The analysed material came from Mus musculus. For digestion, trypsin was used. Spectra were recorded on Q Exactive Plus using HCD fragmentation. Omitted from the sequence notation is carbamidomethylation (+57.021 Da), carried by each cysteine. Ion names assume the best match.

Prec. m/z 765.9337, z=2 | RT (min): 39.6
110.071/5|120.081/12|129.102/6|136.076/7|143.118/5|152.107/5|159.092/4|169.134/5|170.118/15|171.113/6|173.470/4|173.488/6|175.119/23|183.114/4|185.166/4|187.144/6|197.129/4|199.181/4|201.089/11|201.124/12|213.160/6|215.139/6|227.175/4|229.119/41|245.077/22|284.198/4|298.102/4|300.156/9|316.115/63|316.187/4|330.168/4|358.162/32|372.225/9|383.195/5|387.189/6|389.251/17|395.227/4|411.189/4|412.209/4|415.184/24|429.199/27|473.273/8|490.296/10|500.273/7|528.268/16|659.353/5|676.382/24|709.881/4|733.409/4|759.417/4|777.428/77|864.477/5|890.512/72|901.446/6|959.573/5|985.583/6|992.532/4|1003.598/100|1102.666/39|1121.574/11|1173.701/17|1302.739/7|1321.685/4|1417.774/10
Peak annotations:
175.119,y1 +R
389.251,y2 +K(hib)
490.296,y3 +T
676.382,y4 +W
777.428,y5 +T
890.512,y6 +I
1003.598,y7 +L
1102.666,y8 +V
1173.701,y9 +A
1302.739,y10 +E
1417.774,y11 +D
229.119,b2 +ID
358.162,b3 +E
429.199,b4 +A
528.268,b5 +V
372.225,y2-NH3
473.273,y3-NH3
659.353,y4-NH3
759.417,y5-H2O
985.583,y7-H2O
411.189,b4-H2O
201.124,a2
330.168,a3
500.273,a5
143.118,internal AV-CO
171.113,internal AV
185.166,internal VL-CO
187.144,internal IT-CO
197.129,internal IT-H2O
199.181,internal LI-CO
201.089,internal EA
213.160,internal VL
215.139,internal IT
227.175,internal LI
245.077,internal DE
284.198,internal AVL
298.102,internal DEA-H2O
300.156,internal EAV
316.115,internal DEA
316.187,internal TK(hib)
415.184,internal DEAV
159.092,imm W
Top candidate: IDEAVLITWTK(hib)R
Confidence in the match: fairly high, 90%
PTMs: hydroxyisobutyrylation on K11 | Monoisotopic mass: 1529.8453 Da | Explained intensity: 85% | Backbone bonds with an ion: 11 of 11 | Protein: Hexokinase-1 (Hk1, P17710) | Protein positions: 219-230 | Species: Mus musculus | Stretches of unproven order: none